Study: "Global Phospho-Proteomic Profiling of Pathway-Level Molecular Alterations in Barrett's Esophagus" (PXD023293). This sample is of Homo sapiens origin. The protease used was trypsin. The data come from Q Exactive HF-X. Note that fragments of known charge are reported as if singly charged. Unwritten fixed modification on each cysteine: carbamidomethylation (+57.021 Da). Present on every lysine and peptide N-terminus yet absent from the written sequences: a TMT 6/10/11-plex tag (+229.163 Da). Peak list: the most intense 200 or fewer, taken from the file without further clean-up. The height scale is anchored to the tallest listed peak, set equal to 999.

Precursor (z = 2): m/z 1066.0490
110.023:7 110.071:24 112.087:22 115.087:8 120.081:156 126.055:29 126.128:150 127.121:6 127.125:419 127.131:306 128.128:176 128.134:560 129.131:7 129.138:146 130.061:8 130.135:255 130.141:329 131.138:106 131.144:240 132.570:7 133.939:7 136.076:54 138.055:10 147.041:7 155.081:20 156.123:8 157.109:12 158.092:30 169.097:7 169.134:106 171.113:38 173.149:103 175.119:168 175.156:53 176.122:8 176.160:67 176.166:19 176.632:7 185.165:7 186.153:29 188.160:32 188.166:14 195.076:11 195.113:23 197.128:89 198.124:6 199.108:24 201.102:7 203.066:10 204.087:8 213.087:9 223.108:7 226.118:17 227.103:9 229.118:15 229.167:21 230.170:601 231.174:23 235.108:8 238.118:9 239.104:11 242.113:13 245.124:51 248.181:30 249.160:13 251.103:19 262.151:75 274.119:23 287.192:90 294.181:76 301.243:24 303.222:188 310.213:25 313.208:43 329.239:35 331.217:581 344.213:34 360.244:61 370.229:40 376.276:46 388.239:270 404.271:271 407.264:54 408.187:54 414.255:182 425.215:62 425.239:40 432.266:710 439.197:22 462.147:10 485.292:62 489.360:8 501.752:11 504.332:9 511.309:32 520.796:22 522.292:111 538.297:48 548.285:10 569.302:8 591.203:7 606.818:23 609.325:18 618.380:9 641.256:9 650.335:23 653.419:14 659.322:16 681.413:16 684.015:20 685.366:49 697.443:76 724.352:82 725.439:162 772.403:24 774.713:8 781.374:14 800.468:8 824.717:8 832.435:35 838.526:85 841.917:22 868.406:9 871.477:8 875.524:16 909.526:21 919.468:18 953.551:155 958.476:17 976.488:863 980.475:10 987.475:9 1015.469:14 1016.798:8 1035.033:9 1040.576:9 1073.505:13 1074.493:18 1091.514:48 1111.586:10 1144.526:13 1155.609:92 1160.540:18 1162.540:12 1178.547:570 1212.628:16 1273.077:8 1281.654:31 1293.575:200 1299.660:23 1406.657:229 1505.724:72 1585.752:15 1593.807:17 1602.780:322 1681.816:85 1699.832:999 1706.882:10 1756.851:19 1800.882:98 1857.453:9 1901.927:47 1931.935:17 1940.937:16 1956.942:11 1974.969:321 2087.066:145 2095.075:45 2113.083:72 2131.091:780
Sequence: TTPPVLDSDGSFFLYSR
How sure: 99%
PTMs: only the fixed ones
Elemental formula: C95[13C]4H148N21[15N]O30
Calculated monoisotopic mass: 2130.0836 Da
Bond coverage: 16 of 16
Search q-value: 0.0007
From protein: Immunoglobulin heavy constant gamma 4 (IGHG4, P01861)
Protein's organism: Homo sapiens
Residues whose order the peaks leave open: none
Annotated peaks:
112.087 imm R-NH3
120.081 imm F
126.128 tag reporter
127.121 tag reporter
127.125 tag reporter
127.131 tag reporter
128.128 tag reporter
128.134 tag reporter
129.131 tag reporter
129.138 tag reporter
130.135 tag reporter
130.141 tag reporter
131.138 tag reporter
131.144 tag reporter
136.076 imm Y
157.109 y1-H2O
158.092 y1-NH3
169.134 PV-CO internal
171.113 TP-CO internal
175.119 y1
176.122 y1 13C
195.113 PP internal
197.128 PV internal
199.108 TP internal
203.066 DS internal
223.108 YS-CO internal
229.118 LD internal
230.170 intact tag
231.174 intact tag 13C
235.108 SF internal
245.124 y2-NH3
251.103 YS internal
262.151 y2
294.181 PPV internal
303.222 a1
310.213 PVL internal
331.217 b1
404.271 a2
407.264 PPVL internal
408.187 y3-NH3
414.255 b2-H2O
425.215 y3
425.239 PVLD internal
432.266 b2
439.197 GSFF internal
511.309 b3-H2O
522.292 PPVLD internal
538.297 y4
609.325 PPVLDS internal
685.366 y5
697.443 a5
725.439 b5
832.435 y6
838.526 b6
919.468 y7
953.551 b7
958.476 y8-H2O
976.488 y8
1040.576 b8
1073.505 y9-H2O
1074.493 y9-NH3
1091.514 y9
1155.609 b9
1160.540 y10-H2O
1178.547 y10
1212.628 b10
1281.654 b11-H2O
1293.575 y11
1299.660 b11
1406.657 y12
1505.724 y13
1585.752 y14-NH3
1593.807 b13
1602.780 y14
1681.816 y15-H2O
1699.832 y15
1706.882 b14
1800.882 y16
2131.091 precursor